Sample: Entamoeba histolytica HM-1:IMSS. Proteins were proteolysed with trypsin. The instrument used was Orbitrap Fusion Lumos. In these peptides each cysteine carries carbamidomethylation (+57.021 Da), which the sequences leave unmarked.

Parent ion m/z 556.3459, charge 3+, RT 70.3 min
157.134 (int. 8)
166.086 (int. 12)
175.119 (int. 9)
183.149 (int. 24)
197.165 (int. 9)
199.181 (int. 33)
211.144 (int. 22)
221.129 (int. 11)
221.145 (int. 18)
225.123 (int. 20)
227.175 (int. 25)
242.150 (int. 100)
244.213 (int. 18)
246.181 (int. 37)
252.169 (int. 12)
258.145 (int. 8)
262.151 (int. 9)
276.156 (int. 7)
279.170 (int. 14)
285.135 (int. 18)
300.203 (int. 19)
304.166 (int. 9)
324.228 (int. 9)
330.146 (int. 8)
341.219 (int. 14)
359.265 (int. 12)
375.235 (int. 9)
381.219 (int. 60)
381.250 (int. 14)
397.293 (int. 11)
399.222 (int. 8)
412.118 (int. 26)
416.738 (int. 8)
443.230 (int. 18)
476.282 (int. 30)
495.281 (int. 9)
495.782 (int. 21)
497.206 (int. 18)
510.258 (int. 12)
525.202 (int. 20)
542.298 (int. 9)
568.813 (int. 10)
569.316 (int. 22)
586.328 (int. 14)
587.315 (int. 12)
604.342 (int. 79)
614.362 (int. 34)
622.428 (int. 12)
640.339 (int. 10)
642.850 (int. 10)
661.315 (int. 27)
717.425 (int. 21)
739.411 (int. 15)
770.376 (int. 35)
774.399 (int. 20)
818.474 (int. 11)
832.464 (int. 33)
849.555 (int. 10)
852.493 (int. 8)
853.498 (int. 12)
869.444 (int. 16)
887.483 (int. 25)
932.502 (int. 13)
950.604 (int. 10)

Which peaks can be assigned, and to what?
175.12 y1 +R, 262.15 y2 +S, 375.24 y3 +I, 476.28 y4 +T, 604.34 y5 +Q, 717.43 y6 +L, 818.47 y7 +T, 622.43 b6, 849.56 b8 +IN, 950.60 b9 +T, 586.33 y5-18, 587.32 y5-17

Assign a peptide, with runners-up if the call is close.
- KIPIIGINTLQTISR: very high, 99%

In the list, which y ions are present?
y1, y2, y3, y4, y5, y6 and y7.

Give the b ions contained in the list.
b6, b8 and b9.

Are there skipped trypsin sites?
The chain stayed uncut after K1, which makes 1.